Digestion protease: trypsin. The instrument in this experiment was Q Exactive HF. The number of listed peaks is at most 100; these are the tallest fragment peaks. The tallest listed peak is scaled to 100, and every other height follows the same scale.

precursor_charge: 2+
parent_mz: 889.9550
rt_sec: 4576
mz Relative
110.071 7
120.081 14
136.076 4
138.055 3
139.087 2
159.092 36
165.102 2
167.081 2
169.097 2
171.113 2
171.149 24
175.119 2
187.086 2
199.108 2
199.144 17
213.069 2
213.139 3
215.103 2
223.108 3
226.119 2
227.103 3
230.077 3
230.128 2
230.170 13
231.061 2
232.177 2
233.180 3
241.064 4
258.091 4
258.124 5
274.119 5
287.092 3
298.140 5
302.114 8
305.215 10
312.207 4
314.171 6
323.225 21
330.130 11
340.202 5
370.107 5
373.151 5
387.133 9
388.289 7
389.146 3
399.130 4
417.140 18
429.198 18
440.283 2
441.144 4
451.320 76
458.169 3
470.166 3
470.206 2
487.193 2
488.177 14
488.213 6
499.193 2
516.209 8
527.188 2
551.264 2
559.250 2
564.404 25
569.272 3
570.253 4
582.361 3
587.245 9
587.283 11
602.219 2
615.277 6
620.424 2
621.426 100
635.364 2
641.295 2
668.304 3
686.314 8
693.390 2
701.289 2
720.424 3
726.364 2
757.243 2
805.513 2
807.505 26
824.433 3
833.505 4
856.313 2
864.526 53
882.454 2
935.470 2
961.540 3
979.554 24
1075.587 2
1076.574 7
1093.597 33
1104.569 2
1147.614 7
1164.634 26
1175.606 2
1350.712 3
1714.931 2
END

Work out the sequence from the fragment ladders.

Precursor neutral mass is 1777.895 Da (m/z 889.9550, charge state 2+).

The y ions, taken from the C-terminus, build up from water plus a proton (19.018):
y1 451.320: +432.302 = K(+304.21)
y2 564.404: +113.084 = L/I
y3 621.426: +57.022 = G
y4 807.505: +186.079 = W
y5 864.526: +57.021 = G
y6 979.554: +115.028 = D
y7 1093.597: +114.043 = N
y8 1164.634: +71.037 = A
y9 1350.712: +186.078 = W
Step from the final y ion to the whole peptide (MH+): 428.19 = a stretch of undetermined residues

b ladder, read from the N-terminal end, beginning with a proton (1.007):
b2 199.144: +198.137 = a mass that would fit V + V
b3 314.171: +115.027 = D
b4 429.198: +115.027 = D
b5 615.277: +186.079 = W
b6 686.314: +71.037 = A

So far the sequence reads <gap 198.137>DDWANDGWGLK(tmtpro), with masses in place of the unread parts. L stands for leucine or isoleucine, which have the same mass.

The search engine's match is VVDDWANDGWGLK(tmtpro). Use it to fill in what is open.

- VV: calculated 198.137, observed 198.137
Peptide mass: 1777.896 Da (calculated).

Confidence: 0.99
Peak annotations: 159.092: W immonium, 171.113: internal GL, 171.149: a2, 199.144: b2, 215.103: internal VD, 230.077: internal ND, 230.128: internal WA-CO, 231.061: internal DD, 258.124: internal WA, 274.119: internal DW-CO, 302.114: internal DW, 305.215: intact tag, 314.171: b3, 330.130: internal VDD, 373.151: internal DWA, 417.140: internal DDW, 429.198: b4, 451.320: y1, 487.193: internal DWAN, 488.177: internal DDWA, 516.209: internal VDDW, 564.404: y2, 587.283: a5, 615.277: b5, 621.426: y3, 668.304: b6-H2O, 686.314: b6, 807.505: y4, 864.526: y5, 961.540: y6-H2O, 979.554: y6, 1075.587: y7-H2O, 1076.574: y7-NH3, 1093.597: y7, 1147.614: y8-NH3, 1164.634: y8, 1350.712: y9